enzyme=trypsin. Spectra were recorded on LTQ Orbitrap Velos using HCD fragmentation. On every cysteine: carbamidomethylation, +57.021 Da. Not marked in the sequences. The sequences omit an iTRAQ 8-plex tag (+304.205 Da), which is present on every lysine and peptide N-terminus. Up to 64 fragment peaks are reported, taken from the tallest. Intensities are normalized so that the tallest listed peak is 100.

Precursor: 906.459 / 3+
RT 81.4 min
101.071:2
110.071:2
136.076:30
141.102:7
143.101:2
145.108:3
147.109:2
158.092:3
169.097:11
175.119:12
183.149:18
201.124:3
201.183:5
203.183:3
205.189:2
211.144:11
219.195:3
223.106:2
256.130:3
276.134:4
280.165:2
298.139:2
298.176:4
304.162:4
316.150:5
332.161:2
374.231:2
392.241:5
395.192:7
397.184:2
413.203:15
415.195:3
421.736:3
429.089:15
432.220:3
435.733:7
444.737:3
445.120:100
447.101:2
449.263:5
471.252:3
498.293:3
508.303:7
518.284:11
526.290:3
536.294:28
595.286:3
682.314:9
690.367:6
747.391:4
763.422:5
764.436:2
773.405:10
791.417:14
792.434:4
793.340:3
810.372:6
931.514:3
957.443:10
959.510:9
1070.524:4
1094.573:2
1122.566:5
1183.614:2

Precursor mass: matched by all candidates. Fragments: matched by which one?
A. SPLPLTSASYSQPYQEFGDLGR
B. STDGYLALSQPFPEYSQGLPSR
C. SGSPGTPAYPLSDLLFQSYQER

C

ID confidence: confident, 99%
Ions assigned:
y1 175.119
y2 304.162
y3 432.220
y4 595.286
y4(2+) 298.139
y5 682.314
y6 810.372
y7 957.443
y8 1070.524
y9 1183.614
b1 392.241
b2 449.263
b3 536.294
b5 690.367
b6 791.417
b8 959.510
b9 1122.566
y1-17 158.092
y3-17 415.195
y6-17 793.340
y6-17(2+) 397.184
b3-18 518.284
b6-18 773.405
a3 508.303
a6 763.422
a8 931.514
a9 1094.573
internal PA-28 141.102
internal PA 169.097
internal PL-28 183.149
internal LS 201.124
internal PL 211.144
internal PGT 256.130
internal FQ 276.134
internal PLS-18 280.165
internal PLS 298.176
internal LSD 316.150
internal PAY 332.161
internal PLSD 413.203
internal PLSDL 526.290
Imm-Q 101.071
Imm-Y 136.076
a6 13C 764.436